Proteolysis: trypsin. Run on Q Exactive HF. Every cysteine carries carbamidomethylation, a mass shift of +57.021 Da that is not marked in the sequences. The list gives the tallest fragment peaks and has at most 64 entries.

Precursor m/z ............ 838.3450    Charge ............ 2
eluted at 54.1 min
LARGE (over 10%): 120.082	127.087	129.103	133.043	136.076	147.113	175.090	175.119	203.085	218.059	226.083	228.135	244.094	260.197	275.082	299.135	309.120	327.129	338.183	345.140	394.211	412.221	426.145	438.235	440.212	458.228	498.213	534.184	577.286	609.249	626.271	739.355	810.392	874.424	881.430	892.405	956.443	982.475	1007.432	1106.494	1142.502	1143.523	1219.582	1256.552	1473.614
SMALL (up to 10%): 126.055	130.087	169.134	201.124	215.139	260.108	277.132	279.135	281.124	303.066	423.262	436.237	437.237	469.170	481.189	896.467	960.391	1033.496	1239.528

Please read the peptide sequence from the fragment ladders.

Neutral mass 1674.675 Da (precursor m/z 838.3450, 2+).

y ions: C-terminus first, starting mass water plus a proton (19.018):
y1 175.119: +156.101 = R
y2 338.183: +163.064 = Y
y3 498.213: +160.030 = C(+57.02)
y4 626.271: +128.058 = Q
y5 739.355: +113.084 = L/I
y6 810.392: +71.037 = A
y7 881.430: +71.038 = A
y8 982.475: +101.045 = T
y9 1142.502: +160.027 = C(+57.02)
y10 1256.552: +114.050 = N
y12 1473.614: +217.062 = a mass that would fit C(+57.02) + G
MH+ minus the last y ion: 202.07 = a mass that would fit A + M, or D + S

Reading from the N-terminal end, the b series starts at a proton (1.007):
b2 203.085: +202.078 = a mass that would fit A + M, or D + S, or T + T
b3 260.108: +57.023 = G
b5 534.184: +274.076 = a mass that would fit C(+57.02) + N

The complement of y 1256.552 lies 160.03 from b 260.108: C(+57.02)

Result: [gap 202.078]GCNCTAALQCYR, incomplete where a mass is shown. Leu and Ile weigh the same, so both are written L.

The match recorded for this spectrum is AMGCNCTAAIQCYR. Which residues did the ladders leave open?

AM weighs 202.078, for the gap of 202.078.
Total: 1674.673 Da calculated, 1674.675 Da from the precursor.

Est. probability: 99%
Marked peaks: 175.119 y1; 338.183 y2; 498.213 y3; 626.271 y4; 739.355 y5; 810.392 y6; 881.430 y7; 982.475 y8; 1142.502 y9; 1256.552 y10; 1473.614 y12; 203.085 b2; 260.108 b3; 534.184 b5; 481.189 y3-NH3; 609.249 y4-NH3; 1239.528 y10-NH3; 175.090 a2; 218.059 internal GC; 275.082 internal CN; 133.043 imm. C(cam); 136.076 imm. Y